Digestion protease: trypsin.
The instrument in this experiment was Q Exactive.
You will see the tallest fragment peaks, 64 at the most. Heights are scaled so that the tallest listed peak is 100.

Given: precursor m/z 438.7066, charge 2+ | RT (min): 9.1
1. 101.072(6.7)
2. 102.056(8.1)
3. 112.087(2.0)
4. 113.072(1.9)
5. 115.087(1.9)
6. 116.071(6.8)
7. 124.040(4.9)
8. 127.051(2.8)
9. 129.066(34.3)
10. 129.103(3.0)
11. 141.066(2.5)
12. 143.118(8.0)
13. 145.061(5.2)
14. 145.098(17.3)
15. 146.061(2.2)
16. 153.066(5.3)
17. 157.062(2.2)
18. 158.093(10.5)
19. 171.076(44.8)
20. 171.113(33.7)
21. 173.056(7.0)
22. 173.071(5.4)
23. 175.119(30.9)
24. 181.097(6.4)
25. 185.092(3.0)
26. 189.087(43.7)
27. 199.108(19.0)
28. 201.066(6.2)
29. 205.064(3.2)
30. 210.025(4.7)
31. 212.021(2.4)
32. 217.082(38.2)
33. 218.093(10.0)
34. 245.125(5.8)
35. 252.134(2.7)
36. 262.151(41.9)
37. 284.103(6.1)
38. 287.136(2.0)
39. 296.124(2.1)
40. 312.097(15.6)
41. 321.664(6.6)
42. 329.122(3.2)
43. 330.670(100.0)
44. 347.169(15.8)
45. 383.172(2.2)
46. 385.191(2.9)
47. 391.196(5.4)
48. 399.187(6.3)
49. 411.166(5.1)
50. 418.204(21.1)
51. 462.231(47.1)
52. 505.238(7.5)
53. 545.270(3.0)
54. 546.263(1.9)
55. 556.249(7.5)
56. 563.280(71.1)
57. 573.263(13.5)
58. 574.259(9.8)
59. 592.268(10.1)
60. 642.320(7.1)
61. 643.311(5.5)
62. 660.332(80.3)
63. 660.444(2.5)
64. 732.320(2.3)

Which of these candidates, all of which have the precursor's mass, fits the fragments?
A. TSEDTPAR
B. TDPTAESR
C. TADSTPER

B, which is TDPTAESR. Matched b and y ions: 2 for A, 8 for B and 1 for C.

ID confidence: 99%
Ion assignments:
175.119: y1 +R
262.151: y2 +S
391.196: y3 +E
462.231: y4 +A
563.280: y5 +T
660.332: y6 +P
330.670: y6++
217.082: b2 +TD
158.093: y1-NH3
245.125: y2-NH3
545.270: y5-H2O
642.320: y6-H2O
643.311: y6-NH3
321.664: y6-H2O++
296.124: b3-H2O
189.087: a2
171.113: int. PT-CO
181.097: int. PT-H2O
199.108: int. PT
399.187: int. PTAE
102.056: immonium E
112.087: immonium R-NH3